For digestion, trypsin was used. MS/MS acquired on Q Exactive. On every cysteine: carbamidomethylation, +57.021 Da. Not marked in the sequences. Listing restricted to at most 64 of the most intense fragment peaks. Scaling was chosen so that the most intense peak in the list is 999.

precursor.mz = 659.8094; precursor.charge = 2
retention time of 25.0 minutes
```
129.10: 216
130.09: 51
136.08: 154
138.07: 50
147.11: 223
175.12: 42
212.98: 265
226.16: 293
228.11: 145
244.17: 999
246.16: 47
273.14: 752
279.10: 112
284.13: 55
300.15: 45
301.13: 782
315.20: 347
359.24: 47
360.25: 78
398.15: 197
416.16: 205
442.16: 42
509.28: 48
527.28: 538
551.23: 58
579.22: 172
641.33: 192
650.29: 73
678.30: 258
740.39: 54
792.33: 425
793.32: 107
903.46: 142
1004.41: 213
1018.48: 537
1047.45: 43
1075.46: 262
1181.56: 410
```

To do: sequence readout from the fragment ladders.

The precursor appears at m/z 659.8094 with charge 2+; its neutral mass is 1317.604 Da.

Reading from the C-terminal end, the y series starts at water plus a proton (19.018):
y1 147.11: +128.09 = K
y2 244.17: +97.06 = P
y3 315.20: +71.03 = A
y5 527.28: +212.08 = a gap that fits D + P (order open)
y6 641.33: +114.05 = N
y7 740.39: +99.06 = V
y8 903.46: +163.07 = Y
y9 1018.48: +115.02 = D
y10 1181.56: +163.08 = Y
From the last y ion to the intact peptide (MH+): 137.05 = H

Reading the b ions from the N-terminus, with a proton (1.007) as the start:
b2 301.13: +300.12 = a gap that fits H + Y, or N + W (order open)
b3 416.16: +115.03 = D
b4 579.22: +163.06 = Y
b5 678.30: +99.08 = V
b6 792.33: +114.03 = N
b8 1004.41: +212.08 = a gap that fits D + P (order open)
b9 1075.46: +71.05 = A
Taking water and the last b ion from MH+ leaves 225.14 = a gap that fits K + P (order open)

Reading, N- to C-terminus: HYDYVN[212.08]APK (unresolved stretches are given as masses).

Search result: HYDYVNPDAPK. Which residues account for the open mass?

212.08 Da is PD, whose residues add up to 212.080.
Total: 1317.599 Da calculated, 1317.604 Da from the precursor.

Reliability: 0.99
Marked peaks: y1-H2O = 129.10, y1-NH3 = 130.09, Imm-Y = 136.08, y1 = 147.11, y2-H2O = 226.16, y2 = 244.17, a2 = 273.14, YD internal = 279.10, PDA internal = 284.13, b2 = 301.13, y3 = 315.20, b3-H2O = 398.15, b3 = 416.16, YDY internal = 442.16, y5-H2O = 509.28, y5 = 527.28, a4 = 551.23, b4 = 579.22, y6 = 641.33, a5 = 650.29, b5 = 678.30, y7 = 740.39, b6 = 792.33, y8 = 903.46, b8 = 1004.41, y9 = 1018.48, b9 = 1075.46, y10 = 1181.56